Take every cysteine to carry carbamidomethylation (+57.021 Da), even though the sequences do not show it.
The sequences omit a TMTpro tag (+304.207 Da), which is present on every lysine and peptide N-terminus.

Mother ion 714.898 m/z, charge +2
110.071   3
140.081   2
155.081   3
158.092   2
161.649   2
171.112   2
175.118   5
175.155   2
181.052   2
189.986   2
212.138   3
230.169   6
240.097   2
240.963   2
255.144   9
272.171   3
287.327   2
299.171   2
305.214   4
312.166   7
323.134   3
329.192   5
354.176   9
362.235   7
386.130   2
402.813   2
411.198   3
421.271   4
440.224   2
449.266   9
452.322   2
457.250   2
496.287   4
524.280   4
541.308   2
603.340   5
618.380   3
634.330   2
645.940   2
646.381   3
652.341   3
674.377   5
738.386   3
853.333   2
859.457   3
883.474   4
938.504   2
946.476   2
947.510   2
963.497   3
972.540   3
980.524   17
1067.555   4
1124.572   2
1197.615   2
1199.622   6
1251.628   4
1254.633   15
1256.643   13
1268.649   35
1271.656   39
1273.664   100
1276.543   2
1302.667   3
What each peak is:
- y1-NH3, 158.092
- y1, 175.118
- y2-NH3, 255.144
- y2, 272.171
- internal QGL, 299.171
- cleaved tag, 305.214
- y3-NH3, 312.166
- y3, 329.192
- internal PGAQ, 354.176
- b1, 362.235
- internal PGAQG, 411.198
- a2, 421.271
- y4-NH3, 440.224
- b2, 449.266
- y4, 457.250
- internal PGAQGL, 524.280
- b4, 603.340
- a5, 646.381
- b5, 674.377
- y7-NH3, 738.386
- b7, 859.457
- y9, 883.474
- y10-NH3, 963.497
- b8, 972.540
- y10, 980.524
- y11, 1067.555
Interpretation: GSPGAQGLQGPR
Estimated confidence: almost certain
Also possible: none close
Modifications: only the fixed ones
Elemental formula: C54[13C]7H102N18[15N]2O19
Calculated monoisotopic mass: 1427.7806 Da
Intensity explained: 31%
Bond coverage: 10 of 11
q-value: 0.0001
From protein: Collagen alpha-1(II) chain (Col2a1, P28481)
Residues: 708-719
Precursor neutral mass: 1427.781 Da

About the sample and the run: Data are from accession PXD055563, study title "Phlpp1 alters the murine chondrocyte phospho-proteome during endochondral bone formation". The sample was obtained from Mus musculus. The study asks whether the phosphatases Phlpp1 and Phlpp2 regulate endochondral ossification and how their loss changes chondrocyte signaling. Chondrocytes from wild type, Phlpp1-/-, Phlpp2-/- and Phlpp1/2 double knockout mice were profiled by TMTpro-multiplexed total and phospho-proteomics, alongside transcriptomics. Sample details: material: chondrocytes; extract: total protein (unenriched); fraction: 12. The digesting enzyme was trypsin. The experiment used Orbitrap Fusion Lumos as its mass spectrometer.